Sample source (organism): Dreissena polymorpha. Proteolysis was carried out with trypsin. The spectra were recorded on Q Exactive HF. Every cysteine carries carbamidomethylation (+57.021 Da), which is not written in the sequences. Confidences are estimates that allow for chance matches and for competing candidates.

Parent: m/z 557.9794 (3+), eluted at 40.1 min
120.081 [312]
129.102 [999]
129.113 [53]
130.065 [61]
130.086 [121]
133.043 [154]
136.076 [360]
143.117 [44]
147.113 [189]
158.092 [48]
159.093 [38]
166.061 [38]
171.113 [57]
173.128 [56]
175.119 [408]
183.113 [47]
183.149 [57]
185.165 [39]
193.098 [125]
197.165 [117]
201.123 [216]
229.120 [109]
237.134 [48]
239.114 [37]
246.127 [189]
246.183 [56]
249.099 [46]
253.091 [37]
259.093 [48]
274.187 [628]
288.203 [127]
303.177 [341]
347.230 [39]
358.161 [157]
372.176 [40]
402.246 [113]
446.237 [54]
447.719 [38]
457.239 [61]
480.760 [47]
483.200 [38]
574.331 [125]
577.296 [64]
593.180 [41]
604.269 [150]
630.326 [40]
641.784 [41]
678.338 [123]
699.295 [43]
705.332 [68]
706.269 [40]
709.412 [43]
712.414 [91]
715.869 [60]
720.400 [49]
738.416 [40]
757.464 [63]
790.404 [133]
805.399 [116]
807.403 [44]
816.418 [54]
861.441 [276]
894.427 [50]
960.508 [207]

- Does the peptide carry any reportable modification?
  The answer is no.

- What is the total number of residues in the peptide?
  15 residues in total.

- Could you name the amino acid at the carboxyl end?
  Arginine, i.e. R.

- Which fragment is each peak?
  y1+ +R 175.119, y2+ +V 274.187, y4+ +GD 446.237, y5+ +K 574.331, y7+ +SE 790.404, y8+ +A 861.441, y9+ +V 960.508, y9++ 480.760, y13++ 715.869, b6+ 712.414, y1-NH3+ 158.092, internal VEE 358.161, internal EEI 372.176, imm. R 129.113

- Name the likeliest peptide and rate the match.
    KIVEEIVASEKGDVR	almost certain

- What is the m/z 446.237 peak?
  The signal at m/z 446.237 corresponds to y4+, namely the last 4 residues (GDVR), charge 1+.

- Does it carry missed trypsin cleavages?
  Missed cleavages: 2; C-terminal to K1 and K11.

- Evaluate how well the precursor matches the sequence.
  m/z (calc) = 557.9807; error = -2.3 ppm.

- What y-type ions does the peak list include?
  y1, y2, y4, y5, y7, y8, y9 and y13.